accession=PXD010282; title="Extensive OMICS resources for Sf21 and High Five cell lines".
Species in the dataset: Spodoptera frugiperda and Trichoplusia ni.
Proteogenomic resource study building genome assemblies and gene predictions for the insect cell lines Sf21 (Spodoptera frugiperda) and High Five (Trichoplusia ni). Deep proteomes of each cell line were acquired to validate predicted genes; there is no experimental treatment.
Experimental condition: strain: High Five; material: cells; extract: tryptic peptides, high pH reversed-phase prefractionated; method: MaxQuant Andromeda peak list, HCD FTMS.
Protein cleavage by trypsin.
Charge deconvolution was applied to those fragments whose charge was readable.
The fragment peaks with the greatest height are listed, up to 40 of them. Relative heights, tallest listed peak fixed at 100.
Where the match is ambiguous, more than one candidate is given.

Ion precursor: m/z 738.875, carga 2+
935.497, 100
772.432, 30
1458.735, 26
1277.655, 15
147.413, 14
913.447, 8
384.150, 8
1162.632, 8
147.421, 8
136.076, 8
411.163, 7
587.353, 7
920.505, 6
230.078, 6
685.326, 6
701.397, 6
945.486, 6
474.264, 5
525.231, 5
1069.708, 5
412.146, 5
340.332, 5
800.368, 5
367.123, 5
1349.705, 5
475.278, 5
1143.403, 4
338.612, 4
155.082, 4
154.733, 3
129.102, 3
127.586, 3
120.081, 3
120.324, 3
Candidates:
  QADNIYANLGEIR: secure, 99%
PTMs: none
Chemical formula: C63H101N19O22
Bond coverage: 7 of 12
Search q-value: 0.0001
Source protein: Uncharacterized protein LOC113505317 isoform X1 (LOC113505317, A0A7E5WSF9)
Location: 862-874
Species: Trichoplusia ni
Measured neutral mass: 1475.735 Da
Identified fragments:
935.497, 100 = y8+
772.432, 30 = y7+
1458.735, 26 = none
1277.655, 15 = y11+
147.413, 14 = none
913.447, 8 = none
384.150, 8 = none
1162.632, 8 = y10+
147.421, 8 = none
136.076, 8 = immonium Y
411.163, 7 = b4-H2O+
587.353, 7 = y5+
920.505, 6 = none
230.078, 6 = int(DN)
685.326, 6 = none
701.397, 6 = y6+
945.486, 6 = none
474.264, 5 = y4+
525.231, 5 = b5-NH3+
1069.708, 5 = none
412.146, 5 = b4-NH3+
340.332, 5 = none
800.368, 5 = none
367.123, 5 = none
1349.705, 5 = none
475.278, 5 = none
1143.403, 4 = none
338.612, 4 = none
155.082, 4 = none
154.733, 3 = none
129.102, 3 = none
127.586, 3 = none
120.081, 3 = none
120.324, 3 = none